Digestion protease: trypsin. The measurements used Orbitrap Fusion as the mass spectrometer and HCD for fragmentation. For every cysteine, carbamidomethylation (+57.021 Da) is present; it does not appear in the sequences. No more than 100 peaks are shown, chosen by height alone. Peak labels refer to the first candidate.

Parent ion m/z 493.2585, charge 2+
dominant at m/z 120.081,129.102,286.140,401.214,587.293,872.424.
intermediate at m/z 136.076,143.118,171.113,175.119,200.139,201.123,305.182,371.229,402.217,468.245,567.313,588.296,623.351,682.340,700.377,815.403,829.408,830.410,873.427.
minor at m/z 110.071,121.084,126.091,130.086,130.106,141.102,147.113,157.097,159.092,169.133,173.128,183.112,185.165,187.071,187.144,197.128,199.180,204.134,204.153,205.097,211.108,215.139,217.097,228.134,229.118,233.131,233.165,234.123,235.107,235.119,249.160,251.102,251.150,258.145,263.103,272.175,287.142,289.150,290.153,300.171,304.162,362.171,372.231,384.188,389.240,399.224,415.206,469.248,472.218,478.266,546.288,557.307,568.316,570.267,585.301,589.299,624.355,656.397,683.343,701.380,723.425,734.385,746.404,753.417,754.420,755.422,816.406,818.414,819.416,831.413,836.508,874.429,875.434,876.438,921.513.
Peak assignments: 143.118: a_2 | 159.092: immonium W | 171.113: b_2 | 175.119: y_1 | 258.145: a_3 | 286.140: b_3 | 287.142: b_3 isotope | 304.162: y_2 | 371.229: a_4 | 372.231: a_4 isotope | 384.188: y_3-NH3 | 399.224: b_4 | 401.214: y_3 | 402.217: y_3 isotope | 472.218: internal GDIW | 557.307: a_5 | 570.267: y_4-NH3 | 585.301: b_5 | 587.293: y_4 | 588.296: y_4 isotope | 589.299: y_4 2nd isotope | 700.377: y_5 | 701.380: y_5 isotope | 815.403: y_6 | 816.406: y_6 isotope | 872.424: y_7 | 873.427: y_7 isotope | 874.429: y_7 2nd isotope | 875.434: y_7 3rd isotope
Proposed sequence: LGDIWPER, probability 0.99
Mods: none; Formula: C45H68N12O13; Monoisotopic mass: 984.5029 Da; Precursor error: -0.4 ppm; Share of listed intensity explained: 47%; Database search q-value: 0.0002; Measured neutral mass: 984.502 Da; Stretches of unproven order: none